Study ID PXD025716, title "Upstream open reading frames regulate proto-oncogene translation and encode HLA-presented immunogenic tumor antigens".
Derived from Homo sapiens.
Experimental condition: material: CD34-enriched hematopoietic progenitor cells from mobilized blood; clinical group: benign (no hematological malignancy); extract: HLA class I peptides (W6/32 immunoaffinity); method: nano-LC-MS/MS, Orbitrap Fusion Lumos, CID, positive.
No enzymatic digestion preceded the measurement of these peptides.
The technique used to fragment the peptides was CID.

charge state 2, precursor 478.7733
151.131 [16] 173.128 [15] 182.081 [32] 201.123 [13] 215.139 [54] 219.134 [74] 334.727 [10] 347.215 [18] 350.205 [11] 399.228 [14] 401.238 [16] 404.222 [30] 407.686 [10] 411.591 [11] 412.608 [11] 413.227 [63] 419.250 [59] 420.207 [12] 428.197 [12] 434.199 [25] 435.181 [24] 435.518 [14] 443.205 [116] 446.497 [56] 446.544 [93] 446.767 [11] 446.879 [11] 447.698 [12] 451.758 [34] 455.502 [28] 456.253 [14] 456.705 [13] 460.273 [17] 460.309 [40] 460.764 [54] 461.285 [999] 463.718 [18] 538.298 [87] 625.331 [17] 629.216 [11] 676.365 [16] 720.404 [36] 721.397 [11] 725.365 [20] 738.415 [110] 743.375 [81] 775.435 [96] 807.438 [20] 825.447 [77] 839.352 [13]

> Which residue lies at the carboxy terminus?
L/I (leucine or isoleucine).

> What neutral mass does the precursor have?
955.532 Da. Working: subtract the proton mass 1.00728 from the m/z, then multiply by 2.

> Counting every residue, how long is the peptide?
The peptide is 9 residues long.

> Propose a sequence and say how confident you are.
SHTLVSLSL
Confidence in the match: high, 90%
Also possible: SSHLISLSL (very low, 10%)
More than one peptide fits the precursor and some of the fragments.

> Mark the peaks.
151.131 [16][n/a] 173.128 [15][n/a] 182.081 [32][n/a] 201.123 [13][y(2)-H2O] 215.139 [54][n/a] 219.134 [74][y(2)] 334.727 [10][n/a] 347.215 [18][n/a] 350.205 [11][n/a] 399.228 [14][n/a] 401.238 [16][y(4)-H2O] 404.222 [30][b(8)-H2O++] 407.686 [10][n/a] 411.591 [11][n/a] 412.608 [11][n/a] 413.227 [63][b(8)++] 419.250 [59][y(4)] 420.207 [12][n/a] 428.197 [12][n/a] 434.199 [25][n/a] 435.181 [24][n/a] 435.518 [14][n/a] 443.205 [116][n/a] 446.497 [56][n/a] 446.544 [93][n/a] 446.767 [11][n/a] 446.879 [11][n/a] 447.698 [12][n/a] 451.758 [34][n/a] 455.502 [28][n/a] 456.253 [14][n/a] 456.705 [13][n/a] 460.273 [17][n/a] 460.309 [40][n/a] 460.764 [54][n/a] 461.285 [999][n/a] 463.718 [18][n/a] 538.298 [87][b(5)] 625.331 [17][b(6)] 629.216 [11][n/a] 676.365 [16][n/a] 720.404 [36][b(7)-H2O] 721.397 [11][n/a] 725.365 [20][n/a] 738.415 [110][b(7)] 743.375 [81][n/a] 775.435 [96][n/a] 807.438 [20][b(8)-H2O] 825.447 [77][b(8)] 839.352 [13][n/a]